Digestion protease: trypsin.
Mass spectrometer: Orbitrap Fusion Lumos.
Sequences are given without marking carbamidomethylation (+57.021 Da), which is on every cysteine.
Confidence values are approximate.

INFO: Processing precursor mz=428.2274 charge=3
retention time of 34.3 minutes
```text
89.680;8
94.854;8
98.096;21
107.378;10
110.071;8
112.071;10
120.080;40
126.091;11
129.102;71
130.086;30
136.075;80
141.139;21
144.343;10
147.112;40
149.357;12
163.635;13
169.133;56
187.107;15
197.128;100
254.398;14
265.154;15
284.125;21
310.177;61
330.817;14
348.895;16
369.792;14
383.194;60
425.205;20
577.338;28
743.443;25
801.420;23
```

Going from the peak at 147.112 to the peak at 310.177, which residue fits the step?
A gap of 163.065 fits tyrosine (Y), residue mass 163.063.

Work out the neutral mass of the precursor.
Mass (neutral) 1281.660 Da, computed as (m/z − 1.00728) × 3.

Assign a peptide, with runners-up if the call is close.
(+26)-VAADVTFKDYK (confidence 0.90)

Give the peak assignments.
| m/z | ion |
|---|---|
| 98.096 | a1 |
| 120.080 | immonium F |
| 126.091 | b1 |
| 129.102 | y1-H2O |
| 130.086 | y1-NH3 |
| 136.075 | immonium Y |
| 147.112 | y1 |
| 169.133 | a2 |
| 197.128 | b2 |
| 310.177 | y2 |
| 383.194 | b4 |
| 425.205 | y3 |
| 801.420 | y6 |

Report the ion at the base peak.
mz=197.128; ion=b2; description=the first 2 residues (VA), charge 1+

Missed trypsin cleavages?
The count is 1, after K8.

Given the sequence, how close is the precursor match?
-0.1 ppm, based on a calculated m/z of 428.2274.